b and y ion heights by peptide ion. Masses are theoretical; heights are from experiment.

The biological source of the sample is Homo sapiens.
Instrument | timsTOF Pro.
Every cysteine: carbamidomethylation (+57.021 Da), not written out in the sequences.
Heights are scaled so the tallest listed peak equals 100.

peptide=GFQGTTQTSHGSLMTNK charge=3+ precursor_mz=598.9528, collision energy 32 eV
333.156 <84.0> "b3"
444.224 <19.5> "y8 2+"
487.740 <53.9> "y9 2+"
493.244 <50.9> "y4"
538.264 <81.6> "y10 2+"
602.293 <58.6> "y11 2+"
606.328 <37.3> "y5"
652.817 <87.6> "y12 2+"
703.341 <49.7> "y13 2+"
731.851 <100.0> "y14 2+"
750.381 <35.5> "y7"
795.881 <35.5> "y15 2+"
887.440 <14.8> "y8"
974.472 <51.5> "y9"
1075.520 <66.3> "y10"

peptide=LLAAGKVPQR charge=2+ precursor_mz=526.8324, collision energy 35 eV
298.213 <81.7> "b3"
400.230 <70.0> "y3"
499.299 <60.8> "y4"
627.394 <40.8> "y5"
684.415 <47.5> "y6"
755.452 <100.0> "y7"
826.489 <67.5> "y8"

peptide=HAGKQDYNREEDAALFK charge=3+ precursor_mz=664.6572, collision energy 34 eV
294.181 <71.9> "y2"
549.340 <57.9> "y5"
637.305 <48.2> "b6"
722.316 <71.9> "b12 2+"
757.835 <64.9> "b13 2+"
793.353 <74.6> "b14 2+"
849.895 <30.7> "b15 2+"
892.434 <69.3> "y15 2+"
923.429 <100.0> "b16 2+"
927.953 <57.0> "y16 2+"

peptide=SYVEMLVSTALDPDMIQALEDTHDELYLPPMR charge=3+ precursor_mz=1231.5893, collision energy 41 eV
613.349 <71.3> "y5"
686.340 <35.2> "y11 2+"
723.338 <44.4> "b6"
808.375 <100.0> "y13 2+"
822.407 <49.1> "b7"
909.439 <47.2> "b8"
1010.486 <40.7> "b9"
1018.539 <43.5> "y8"
1081.523 <52.8> "b10"
1144.040 <55.6> "y19 2+"
1192.567 <84.3> "y20 2+"
1194.608 <51.9> "b11"
1309.634 <57.4> "b12"
1436.181 <28.7> "y25 2+"

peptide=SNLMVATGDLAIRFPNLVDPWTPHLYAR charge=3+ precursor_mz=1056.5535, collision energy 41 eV
315.166 <91.8> "b3"
429.235 <38.4> "y7 2+"
446.207 <61.6> "b4"
545.275 <84.9> "b5"
570.801 <100.0> "y9 2+"
616.312 <88.4> "b6"
717.360 <52.3> "b7"
756.415 <68.6> "y6"
774.381 <12.8> "b8"
850.943 <67.4> "b16 2+"
889.408 <88.4> "b9"
991.523 <69.8> "y16 2+"
1073.530 <80.2> "b11"
1083.584 <81.4> "y18 2+"
1140.595 <24.4> "y9"
1156.099 <52.3> "b21 2+"
1255.622 <60.4> "y10"
1276.674 <50.0> "y22 2+"
1312.193 <93.0> "y23 2+"

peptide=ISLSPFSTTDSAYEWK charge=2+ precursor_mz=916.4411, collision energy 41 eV
333.192 <41.9> "y2"
401.239 <70.9> "b4"
462.235 <43.6> "y3"
625.298 <48.4> "y4"
645.361 <38.7> "b6"
696.335 <100.0> "y5"
783.367 <73.4> "y6"
898.394 <37.1> "y7"
1100.490 <54.1> "y9"
1187.521 <61.3> "y10"
1431.643 <33.1> "y12"

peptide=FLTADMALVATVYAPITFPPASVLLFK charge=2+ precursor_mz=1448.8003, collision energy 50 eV
750.349 <35.7> "b7"
863.433 <21.7> "b8"
874.540 <42.0> "y8"
962.502 <53.1> "b9"
971.592 <50.3> "y9"
1033.539 <100.0> "b10"
1134.586 <38.5> "b11"
1396.718 <53.9> "b13"

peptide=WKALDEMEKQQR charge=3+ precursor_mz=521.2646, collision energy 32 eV
315.182 <45.3> "b2"
431.236 <39.1> "y3"
559.331 <100.0> "y4"
566.279 <48.4> "b9 2+"
588.788 <50.0> "y9 2+"
614.330 <34.9> "b5"
630.308 <28.1> "b10 2+"
688.354 <67.2> "y11 2+"
688.374 <62.5> "y5"
694.337 <45.3> "b11 2+"
819.414 <29.2> "y6"
948.457 <50.0> "y7"
1063.484 <22.4> "y8"
1176.568 <14.1> "y9"
1247.605 <32.3> "y10"

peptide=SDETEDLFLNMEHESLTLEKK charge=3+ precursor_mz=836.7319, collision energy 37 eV
275.208 <61.8> "y2"
332.109 <43.8> "b3"
677.226 <34.7> "b6"
729.867 <100.0> "y12 2+"
731.466 <70.8> "y6"
790.310 <60.4> "b7"
818.498 <20.8> "y7"
973.998 <53.5> "y16 2+"
1038.520 <49.3> "y17 2+"
1089.043 <58.3> "y18 2+"
1153.565 <76.4> "y19 2+"
1213.642 <36.8> "y10"

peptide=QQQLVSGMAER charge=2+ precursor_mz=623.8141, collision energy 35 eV
257.124 <75.6> "b2"
650.293 <69.2> "y6"
749.361 <100.0> "y7"
862.445 <78.2> "y8"
990.504 <85.9> "y9"